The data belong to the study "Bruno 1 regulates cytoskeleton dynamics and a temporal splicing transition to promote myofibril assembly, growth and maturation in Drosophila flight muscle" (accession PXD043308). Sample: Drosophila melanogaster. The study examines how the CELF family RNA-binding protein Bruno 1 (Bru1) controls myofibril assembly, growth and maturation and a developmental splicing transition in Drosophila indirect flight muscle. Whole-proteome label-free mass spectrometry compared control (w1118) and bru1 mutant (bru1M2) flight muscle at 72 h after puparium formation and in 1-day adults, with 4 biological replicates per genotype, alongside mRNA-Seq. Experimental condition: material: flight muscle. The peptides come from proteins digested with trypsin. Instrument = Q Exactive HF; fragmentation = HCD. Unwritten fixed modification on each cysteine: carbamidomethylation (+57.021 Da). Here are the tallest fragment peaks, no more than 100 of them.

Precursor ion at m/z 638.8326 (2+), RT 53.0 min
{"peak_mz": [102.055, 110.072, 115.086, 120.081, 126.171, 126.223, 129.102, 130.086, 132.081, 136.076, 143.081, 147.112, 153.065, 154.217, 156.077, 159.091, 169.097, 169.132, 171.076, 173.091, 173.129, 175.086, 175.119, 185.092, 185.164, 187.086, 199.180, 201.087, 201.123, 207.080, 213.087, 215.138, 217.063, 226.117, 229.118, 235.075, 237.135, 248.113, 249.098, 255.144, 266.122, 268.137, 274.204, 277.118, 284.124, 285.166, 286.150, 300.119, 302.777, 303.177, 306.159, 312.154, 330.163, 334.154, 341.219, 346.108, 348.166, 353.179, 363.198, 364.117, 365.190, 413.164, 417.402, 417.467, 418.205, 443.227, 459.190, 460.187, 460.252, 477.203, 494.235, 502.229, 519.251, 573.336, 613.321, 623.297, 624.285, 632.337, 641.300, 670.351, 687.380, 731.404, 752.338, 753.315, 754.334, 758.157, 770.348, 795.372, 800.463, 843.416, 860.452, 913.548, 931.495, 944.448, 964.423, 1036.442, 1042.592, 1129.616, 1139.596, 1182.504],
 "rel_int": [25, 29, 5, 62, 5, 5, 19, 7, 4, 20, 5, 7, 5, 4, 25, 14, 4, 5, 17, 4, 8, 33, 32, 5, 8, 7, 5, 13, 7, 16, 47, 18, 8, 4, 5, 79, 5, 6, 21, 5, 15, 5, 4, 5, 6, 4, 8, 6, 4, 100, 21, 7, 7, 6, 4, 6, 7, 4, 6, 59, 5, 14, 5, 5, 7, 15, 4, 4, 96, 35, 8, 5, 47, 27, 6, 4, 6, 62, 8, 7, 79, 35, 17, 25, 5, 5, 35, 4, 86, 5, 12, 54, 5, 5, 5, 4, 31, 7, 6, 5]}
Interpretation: M[Oxidation]SELLNLPTSR
Confidence: almost certain
Molecular formula: C53H93N15O19S | Precursor mass error: +1.1 ppm | Matched intensity: 41% | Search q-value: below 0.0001 | Protein: GH11341p (Rpn5, Q9V3Z4)
Assigned peaks: y4+ 460.252, y7+ 800.463, y6+ 687.380, b2+ 235.075, b3+ 364.117, y8+ 913.548, b4+ 477.203, y1+ 175.119, y9+ 1042.592, y5+ 573.336, immonium E 102.055, b2-CH4SO+ 171.076, a2+ 207.080, y4-NH3+ 443.227, b2-H2O+ 217.063, y6-NH3+ 670.351, y10+ 1129.616, y3+ 363.198, b3-H2O+ 346.108, b3-CH4SO+ 300.119, b4-H2O+ 459.190, internal LLN 341.219
Probably co-isolated: QHVEFEPDAEVLTDQR (3+), giving b2+ 266.122, y2+ 303.177, y3+ 418.205, b4+ 494.235, y4+ 519.251, y5+ 632.337, b5+ 641.300, y6+ 731.404, b6+ 770.348, y7+ 860.452, b10+ 1182.504